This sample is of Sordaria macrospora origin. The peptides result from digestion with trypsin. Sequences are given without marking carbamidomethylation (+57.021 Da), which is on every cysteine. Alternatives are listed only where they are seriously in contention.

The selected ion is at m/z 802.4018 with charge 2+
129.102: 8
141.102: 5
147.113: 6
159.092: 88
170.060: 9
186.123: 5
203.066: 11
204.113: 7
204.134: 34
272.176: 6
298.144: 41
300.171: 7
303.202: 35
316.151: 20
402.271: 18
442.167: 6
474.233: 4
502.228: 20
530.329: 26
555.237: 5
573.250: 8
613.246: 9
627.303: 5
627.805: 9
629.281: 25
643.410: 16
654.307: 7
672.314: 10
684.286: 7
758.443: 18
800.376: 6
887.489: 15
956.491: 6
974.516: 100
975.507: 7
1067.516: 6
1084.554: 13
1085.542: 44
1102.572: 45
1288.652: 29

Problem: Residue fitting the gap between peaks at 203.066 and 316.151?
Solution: Observed difference: 113.085. Matching residue: leucine or isoleucine (L/I). Residue mass: 113.084.

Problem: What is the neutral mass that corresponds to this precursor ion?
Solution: From (m/z − 1.00728) × 2 we get 1602.789 Da.

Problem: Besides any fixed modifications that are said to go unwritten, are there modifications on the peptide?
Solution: No, there is none to report.

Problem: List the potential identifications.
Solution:
1. DSLWQSEDLGAVVGK (confidence 0.99)

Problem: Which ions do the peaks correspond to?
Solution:
mz,ion
147.113,y1
204.134,y2
303.202,y3
402.271,y4
530.329,y6
643.410,y7
758.443,y8
887.489,y9
974.516,y10
1102.572,y11
1288.652,y12
203.066,b2
316.151,b3
502.228,b4
129.102,y1-H2O
186.123,y2-H2O
1084.554,y11-H2O
1085.542,y11-NH3
474.233,a4
272.176,LW-CO internal
300.171,LW internal
159.092,imm(W)

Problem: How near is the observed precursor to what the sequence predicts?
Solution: The calculated m/z comes out at 802.4018, for an error of +0.1 ppm.

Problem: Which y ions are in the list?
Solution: y1, y2, y3, y4, y6, y7, y8, y9, y10, y11 and y12.